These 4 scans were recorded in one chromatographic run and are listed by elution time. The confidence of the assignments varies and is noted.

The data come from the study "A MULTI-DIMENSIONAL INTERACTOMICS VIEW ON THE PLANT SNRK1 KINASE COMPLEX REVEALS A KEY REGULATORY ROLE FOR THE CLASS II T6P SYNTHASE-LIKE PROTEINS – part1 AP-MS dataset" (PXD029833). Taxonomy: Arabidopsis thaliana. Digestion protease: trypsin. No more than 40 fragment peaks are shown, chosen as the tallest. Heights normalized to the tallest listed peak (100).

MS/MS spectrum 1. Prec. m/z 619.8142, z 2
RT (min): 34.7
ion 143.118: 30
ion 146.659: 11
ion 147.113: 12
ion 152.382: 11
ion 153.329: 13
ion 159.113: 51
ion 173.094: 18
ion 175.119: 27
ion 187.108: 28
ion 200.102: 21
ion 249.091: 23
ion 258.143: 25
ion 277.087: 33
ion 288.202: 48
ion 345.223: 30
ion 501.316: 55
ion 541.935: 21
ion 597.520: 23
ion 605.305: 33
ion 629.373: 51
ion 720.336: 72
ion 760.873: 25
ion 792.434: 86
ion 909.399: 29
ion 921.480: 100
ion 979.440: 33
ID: GLM(ox)EYQGVGLR (0.99)
Mass error: +1.1 ppm
Intensity explained: 53%
Peak labels:
ion 143.118: 30 <a2>
ion 146.659: 11 <unassigned>
ion 147.113: 12 <unassigned>
ion 152.382: 11 <unassigned>
ion 153.329: 13 <unassigned>
ion 159.113: 51 <unassigned>
ion 173.094: 18 <unassigned>
ion 175.119: 27 <y1>
ion 187.108: 28 <unassigned>
ion 200.102: 21 <unassigned>
ion 249.091: 23 <internal M(ox)E-CO>
ion 258.143: 25 <unassigned>
ion 277.087: 33 <internal M(ox)E>
ion 288.202: 48 <y2>
ion 345.223: 30 <y3>
ion 501.316: 55 <y5>
ion 541.935: 21 <unassigned>
ion 597.520: 23 <unassigned>
ion 605.305: 33 <unassigned>
ion 629.373: 51 <y6>
ion 720.336: 72 <unassigned>
ion 760.873: 25 <unassigned>
ion 792.434: 86 <y7>
ion 909.399: 29 <unassigned>
ion 921.480: 100 <y8>
ion 979.440: 33 <unassigned>

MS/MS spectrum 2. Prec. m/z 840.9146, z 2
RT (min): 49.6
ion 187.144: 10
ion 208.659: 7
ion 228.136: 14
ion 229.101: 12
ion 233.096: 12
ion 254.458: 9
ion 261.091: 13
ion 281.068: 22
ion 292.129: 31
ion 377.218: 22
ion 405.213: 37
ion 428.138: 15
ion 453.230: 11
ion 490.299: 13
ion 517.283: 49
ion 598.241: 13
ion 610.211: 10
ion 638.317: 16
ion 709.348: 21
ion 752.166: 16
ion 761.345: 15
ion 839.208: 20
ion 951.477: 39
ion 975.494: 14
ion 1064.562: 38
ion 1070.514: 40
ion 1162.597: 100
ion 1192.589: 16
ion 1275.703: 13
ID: EMVQQILEAAEQYK via the M+1 peak (0.50) or EMVQ(deam)QILEAAEQYK (0.20) or EMVQQ(deam)ILEAAEQYK (0.10)
Peak labels for the first candidate:
ion 187.144: 10 <unassigned>
ion 208.659: 7 <unassigned>
ion 228.136: 14 <unassigned>
ion 229.101: 12 <unassigned>
ion 233.096: 12 <a2>
ion 254.458: 9 <unassigned>
ion 261.091: 13 <b2>
ion 281.068: 22 <unassigned>
ion 292.129: 31 <unassigned>
ion 377.218: 22 <unassigned>
ion 405.213: 37 <unassigned>
ion 428.138: 15 <unassigned>
ion 453.230: 11 <unassigned>
ion 490.299: 13 <unassigned>
ion 517.283: 49 <unassigned>
ion 598.241: 13 <unassigned>
ion 610.211: 10 <unassigned>
ion 638.317: 16 <y5>
ion 709.348: 21 <y6>
ion 752.166: 16 <unassigned>
ion 761.345: 15 <unassigned>
ion 839.208: 20 <unassigned>
ion 951.477: 39 <y8>
ion 975.494: 14 <unassigned>
ion 1064.562: 38 <y9>
ion 1070.514: 40 <unassigned>
ion 1162.597: 100 <unassigned>
ion 1192.589: 16 <unassigned>
ion 1275.703: 13 <unassigned>

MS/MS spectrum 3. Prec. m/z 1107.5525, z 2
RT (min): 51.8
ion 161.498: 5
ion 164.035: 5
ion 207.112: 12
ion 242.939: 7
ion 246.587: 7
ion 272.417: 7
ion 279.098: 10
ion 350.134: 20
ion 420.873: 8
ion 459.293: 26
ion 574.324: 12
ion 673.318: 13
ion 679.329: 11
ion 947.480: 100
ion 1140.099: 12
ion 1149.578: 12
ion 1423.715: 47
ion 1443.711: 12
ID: AYDLTNLSEFLPEFN(deam)ALQK (0.90)
Mass error: +0.6 ppm
Intensity explained: 73%
Peak labels:
ion 161.498: 5 <unassigned>
ion 164.035: 5 <unassigned>
ion 207.112: 12 <a2>
ion 242.939: 7 <unassigned>
ion 246.587: 7 <unassigned>
ion 272.417: 7 <unassigned>
ion 279.098: 10 <internal YD>
ion 350.134: 20 <b3>
ion 420.873: 8 <unassigned>
ion 459.293: 26 <y4>
ion 574.324: 12 <y5>
ion 673.318: 13 <internal PEFN(deam)AL>
ion 679.329: 11 <unassigned>
ion 947.480: 100 <y8>
ion 1140.099: 12 <unassigned>
ion 1149.578: 12 <unassigned>
ion 1423.715: 47 <y12>
ion 1443.711: 12 <unassigned>

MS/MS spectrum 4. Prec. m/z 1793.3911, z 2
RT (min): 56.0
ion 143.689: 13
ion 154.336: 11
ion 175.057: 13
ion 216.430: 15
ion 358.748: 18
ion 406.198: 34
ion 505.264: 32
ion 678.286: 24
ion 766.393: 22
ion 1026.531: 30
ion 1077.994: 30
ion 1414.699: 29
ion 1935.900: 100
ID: LYEVIETPTDIYLVMEYVNSGELFDYIVEK via the M+1 peak (0.60)
Peak labels:
ion 143.689: 13 <unassigned>
ion 154.336: 11 <unassigned>
ion 175.057: 13 <unassigned>
ion 216.430: 15 <unassigned>
ion 358.748: 18 <unassigned>
ion 406.198: 34 <b3>
ion 505.264: 32 <b4>
ion 678.286: 24 <unassigned>
ion 766.393: 22 <y6>
ion 1026.531: 30 <y8>
ion 1077.994: 30 <unassigned>
ion 1414.699: 29 <unassigned>
ion 1935.900: 100 <y16>